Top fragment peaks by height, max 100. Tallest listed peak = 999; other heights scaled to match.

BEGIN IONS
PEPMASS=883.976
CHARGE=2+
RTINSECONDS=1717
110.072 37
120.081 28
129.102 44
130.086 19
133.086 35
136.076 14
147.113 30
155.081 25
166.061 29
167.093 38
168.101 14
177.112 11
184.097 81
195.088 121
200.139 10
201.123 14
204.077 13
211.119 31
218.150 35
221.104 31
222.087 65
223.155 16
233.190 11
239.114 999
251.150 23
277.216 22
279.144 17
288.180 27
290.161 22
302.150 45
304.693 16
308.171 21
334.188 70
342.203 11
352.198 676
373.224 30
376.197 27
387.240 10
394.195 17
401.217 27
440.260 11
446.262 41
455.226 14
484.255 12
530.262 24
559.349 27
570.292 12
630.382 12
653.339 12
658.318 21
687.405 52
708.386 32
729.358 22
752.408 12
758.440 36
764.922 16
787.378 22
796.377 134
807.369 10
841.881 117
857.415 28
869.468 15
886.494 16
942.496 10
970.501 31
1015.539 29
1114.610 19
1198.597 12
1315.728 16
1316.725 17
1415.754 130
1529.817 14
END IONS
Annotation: 110.07 [imm. H]; 120.08 [imm. F]; 129.10 [y1-H2O]; 130.09 [y1-NH3]; 147.11 [y1]; 155.08 [int. PG]; 200.14 [y2-H2O]; 201.12 [y2-NH3]; 211.12 [a2]; 218.15 [y2]; 221.10 [b2-H2O]; 223.16 [int. HL-CO]; 239.11 [b2]; 251.15 [int. HL]; 302.15 [int. PGF]; 334.19 [b3-H2O]; 342.20 [int. LK[+100.0160]]; 352.20 [b3]; 401.22 [int. PGFV]; 446.26 [y3]; 530.26 [int. PGFVE]; 559.35 [y4]; 630.38 [y5]; 653.34 [b6]; 658.32 [int. PGFVEQ]; 687.41 [y6]; 708.39 [y13 2+]; 752.41 [b7]; 758.44 [y7]; 764.92 [y14 2+]; 869.47 [y8-NH3]; 886.49 [y8]; 1015.54 [y9]; 1114.61 [y10]; 1415.75 [y13]
Call: THLPGFVEQAGALK[+100.0160]AK, 99%
Elemental formula: C80H127N21O24
Calculated mass: 1765.9363 Da
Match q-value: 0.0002
From protein: Peroxiredoxin-5, mitochondrial (Prdx5, P99029)
Position in protein: 99-114
Taxon: Mus musculus
Neutral mass: 1765.937 Da
Residues the ladder does not order: T1-H2, P4-F6

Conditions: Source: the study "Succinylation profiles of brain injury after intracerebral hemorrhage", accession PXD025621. The specimen is from Mus musculus. Experimental condition: strain: C57BL/6; material: brain tissue; treatment: sham (saline injection); time: 3 days after surgery; extract: succinyllysine-enriched peptides. Digested with trypsin. The measurements used Q Exactive HF as the mass spectrometer and HCD for fragmentation.